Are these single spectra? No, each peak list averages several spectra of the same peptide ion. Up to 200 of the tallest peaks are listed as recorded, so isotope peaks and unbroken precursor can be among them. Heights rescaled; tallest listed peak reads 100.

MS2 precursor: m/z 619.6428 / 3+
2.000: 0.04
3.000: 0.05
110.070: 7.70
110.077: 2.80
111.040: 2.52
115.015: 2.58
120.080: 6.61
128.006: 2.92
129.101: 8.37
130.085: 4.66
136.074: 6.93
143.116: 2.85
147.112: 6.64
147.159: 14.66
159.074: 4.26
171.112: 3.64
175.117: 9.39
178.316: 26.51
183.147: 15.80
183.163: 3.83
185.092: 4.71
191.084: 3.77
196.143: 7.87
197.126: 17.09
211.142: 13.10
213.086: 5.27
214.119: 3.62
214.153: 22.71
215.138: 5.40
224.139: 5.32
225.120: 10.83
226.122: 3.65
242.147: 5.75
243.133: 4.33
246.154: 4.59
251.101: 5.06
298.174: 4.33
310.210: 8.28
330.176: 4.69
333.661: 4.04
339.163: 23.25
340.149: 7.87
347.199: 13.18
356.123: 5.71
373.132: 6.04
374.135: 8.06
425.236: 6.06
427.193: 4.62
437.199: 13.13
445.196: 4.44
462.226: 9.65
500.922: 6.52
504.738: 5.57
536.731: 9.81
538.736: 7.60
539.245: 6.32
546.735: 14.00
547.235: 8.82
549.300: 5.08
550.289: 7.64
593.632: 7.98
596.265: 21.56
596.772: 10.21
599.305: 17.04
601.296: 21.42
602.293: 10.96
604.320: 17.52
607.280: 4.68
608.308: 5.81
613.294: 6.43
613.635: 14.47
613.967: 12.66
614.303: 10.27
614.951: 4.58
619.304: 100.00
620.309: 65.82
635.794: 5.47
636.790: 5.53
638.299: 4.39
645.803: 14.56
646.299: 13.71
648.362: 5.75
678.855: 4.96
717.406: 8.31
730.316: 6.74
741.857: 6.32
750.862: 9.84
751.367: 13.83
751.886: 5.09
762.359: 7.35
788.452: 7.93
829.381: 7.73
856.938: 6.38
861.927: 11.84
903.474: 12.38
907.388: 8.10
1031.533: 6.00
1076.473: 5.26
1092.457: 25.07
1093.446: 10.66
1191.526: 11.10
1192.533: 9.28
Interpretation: QLDPLVVGQE[+15.9949]HYDTAR (0.99)
Mods: oxidation on E10
Cleavages seen: 10 of 15
Taxon: Escherichia coli
Annotation: 110.070 imm H; 136.074 imm Y; 175.117 y(1); 183.147 PL-CO internal; 185.092 DP-CO internal; 211.142 PL internal; 213.086 DP internal; 214.153 a(2); 224.139 b(2)-H2O; 225.120 b(2)-NH3; 226.122 b(2)-NH3 M+1; 242.147 b(2); 246.154 y(2); 310.210 PLV internal; 330.176 y(3)-NH3; 339.163 b(3)-H2O; 340.149 b(3)-NH3; 347.199 y(3); 425.236 DPLV internal; 437.199 b(4)-NH3; 445.196 y(4)-NH3; 462.226 y(4); 500.922 y(13)^3; 546.735 y(9)^2; 547.235 y(9)^2 M+1; 549.300 b(5)-H2O; 550.289 b(5)-NH3; 596.265 y(10)^2; 596.772 y(10)^2 M+1; 607.280 y(5)-H2O; 613.635 precursor-H2O^3; 613.967 precursor-H2O^3 M+1; 614.303 precursor-H2O^3 M+2; 636.790 y(11)-H2O^2; 645.803 y(11)^2; 646.299 y(11)^2 M+1; 648.362 b(6)-H2O; 741.857 y(13)-H2O^2; 750.862 y(13)^2; 751.367 y(13)^2 M+1; 907.388 y(7); 1092.457 y(9); 1093.446 y(9) M+1; 1191.526 y(10); 1192.533 y(10) M+1

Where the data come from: Sample: Escherichia coli. Fragmentation | HCD.